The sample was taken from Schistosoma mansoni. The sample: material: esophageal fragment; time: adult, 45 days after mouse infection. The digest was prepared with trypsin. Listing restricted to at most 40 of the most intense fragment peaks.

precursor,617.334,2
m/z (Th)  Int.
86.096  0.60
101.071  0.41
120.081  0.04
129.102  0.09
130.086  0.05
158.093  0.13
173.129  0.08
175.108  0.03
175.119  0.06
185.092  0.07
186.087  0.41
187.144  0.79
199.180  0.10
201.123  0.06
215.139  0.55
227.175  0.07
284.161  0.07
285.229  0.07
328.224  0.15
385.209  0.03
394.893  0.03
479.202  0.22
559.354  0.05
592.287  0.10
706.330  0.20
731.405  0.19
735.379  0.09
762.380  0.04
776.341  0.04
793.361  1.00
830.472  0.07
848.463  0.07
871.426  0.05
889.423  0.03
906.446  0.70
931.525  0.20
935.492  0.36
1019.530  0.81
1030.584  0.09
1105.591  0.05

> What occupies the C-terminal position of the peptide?
The residue is arginine (R).

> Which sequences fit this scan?
TIILSNISC[Carbamidomethyl]GR
ID confidence: confident

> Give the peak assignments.
86.10 L/I immonium; 158.09 y1-NH3+; 173.13 LS-CO internal; 175.12 y1+; 187.14 a2+; 199.18 II-CO internal; 201.12 LS internal; 215.14 b2+; 227.18 II internal; 328.22 b3+; 479.20 y4+; 592.29 y5+; 706.33 y6+; 776.34 y7-NH3+; 793.36 y7+; 889.42 y8-NH3+; 906.45 y8+; 1019.53 y9+
Looks chimeric with: TTVTVGDVTAIR, charge 2, m/z 616.85; its peaks: 559.35 y5+; 731.41 y7+; 830.47 y8+; 931.53 y9+; 1030.58 y10+